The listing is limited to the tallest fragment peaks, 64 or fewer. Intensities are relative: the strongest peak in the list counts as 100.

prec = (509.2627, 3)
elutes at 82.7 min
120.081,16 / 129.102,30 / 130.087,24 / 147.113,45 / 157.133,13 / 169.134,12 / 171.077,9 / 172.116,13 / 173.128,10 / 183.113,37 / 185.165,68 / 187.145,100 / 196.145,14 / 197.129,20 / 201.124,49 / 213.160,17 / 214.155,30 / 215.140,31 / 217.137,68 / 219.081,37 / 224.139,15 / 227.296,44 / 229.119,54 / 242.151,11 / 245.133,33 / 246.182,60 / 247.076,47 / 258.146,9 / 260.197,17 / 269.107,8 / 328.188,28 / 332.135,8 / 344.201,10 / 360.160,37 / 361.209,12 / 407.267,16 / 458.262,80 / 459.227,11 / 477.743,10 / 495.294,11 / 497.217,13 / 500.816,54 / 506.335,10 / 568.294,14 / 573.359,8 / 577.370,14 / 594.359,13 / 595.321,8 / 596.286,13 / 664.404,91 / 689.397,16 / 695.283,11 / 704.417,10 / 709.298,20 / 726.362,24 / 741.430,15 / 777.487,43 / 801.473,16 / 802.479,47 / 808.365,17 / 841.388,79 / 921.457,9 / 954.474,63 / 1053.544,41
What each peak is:
129.102 y1-H2O
130.087 y1-NH3
147.113 y1
201.124 a2
229.119 b2
246.182 y2
328.188 internal VID
344.201 internal MIV
360.160 b3
361.209 y3
458.262 y4
459.227 internal DMIV
477.743 y8++
497.217 internal IDMH
595.321 y5
726.362 y6
841.388 y7
954.474 y8
1053.544 y9
Suggested sequence: LDMIVIDMHPDVK
Confidence: 0.99
Share of listed intensity explained: 37%; Measured neutral mass: 1524.766 Da; Residues the ladder does not order: L1-D2

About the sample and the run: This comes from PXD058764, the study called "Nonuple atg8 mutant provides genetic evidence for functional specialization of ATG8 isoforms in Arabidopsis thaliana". organism=Arabidopsis thaliana. Conditions of this sample: strain: Col-0; material: seedlings, 7-day-old; extract: streptavidin pull-down of biotinylated proteins, on-bead trypsin digest. Proteins were subjected to digestion with trypsin. How were the spectra acquired? On Orbitrap Exploris 480, using HCD.